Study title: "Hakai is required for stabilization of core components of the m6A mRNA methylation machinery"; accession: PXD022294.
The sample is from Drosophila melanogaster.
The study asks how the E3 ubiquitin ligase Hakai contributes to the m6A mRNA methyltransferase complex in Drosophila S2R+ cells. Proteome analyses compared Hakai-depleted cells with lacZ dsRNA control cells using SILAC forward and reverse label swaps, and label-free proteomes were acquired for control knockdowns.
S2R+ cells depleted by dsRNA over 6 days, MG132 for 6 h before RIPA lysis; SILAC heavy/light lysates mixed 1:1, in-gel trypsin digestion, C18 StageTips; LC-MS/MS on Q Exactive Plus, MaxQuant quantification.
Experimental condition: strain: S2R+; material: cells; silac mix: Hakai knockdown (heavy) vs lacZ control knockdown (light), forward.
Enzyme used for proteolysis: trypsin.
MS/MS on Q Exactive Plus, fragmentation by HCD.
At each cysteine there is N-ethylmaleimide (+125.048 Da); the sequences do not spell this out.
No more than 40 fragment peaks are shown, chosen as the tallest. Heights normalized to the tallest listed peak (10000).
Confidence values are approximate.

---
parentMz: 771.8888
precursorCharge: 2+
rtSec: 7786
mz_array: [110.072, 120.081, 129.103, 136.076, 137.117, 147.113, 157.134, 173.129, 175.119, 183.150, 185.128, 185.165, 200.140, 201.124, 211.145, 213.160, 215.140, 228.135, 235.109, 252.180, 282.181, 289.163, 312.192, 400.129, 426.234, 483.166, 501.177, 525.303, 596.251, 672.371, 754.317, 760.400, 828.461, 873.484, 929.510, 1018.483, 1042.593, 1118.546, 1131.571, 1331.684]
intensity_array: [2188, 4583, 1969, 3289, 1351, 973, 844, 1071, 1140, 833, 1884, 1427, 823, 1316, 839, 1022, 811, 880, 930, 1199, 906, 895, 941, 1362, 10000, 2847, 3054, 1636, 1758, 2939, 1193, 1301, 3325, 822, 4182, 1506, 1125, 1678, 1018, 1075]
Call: CGNTLTGVFVPGSR(+10) [99%]
Mods: a heavy SILAC label on R14
Calculated monoisotopic mass: 1541.7536 Da
Matched intensity: 56%
Cleavages seen: 8 of 13
Observed mass: 1541.763 Da
Residues whose order the peaks leave open: C1-N3, G7-V8, P11-S13
Labelled peaks:
  120.081 Imm-F
  185.128 y1
  215.140 int. TL
  400.129 b3
  426.234 y4
  483.166 b4-H2O
  501.177 b4
  525.303 y5
  596.251 b5-H2O
  672.371 y6
  754.317 b7-H2O
  828.461 y8
  929.510 y9
  1042.593 y10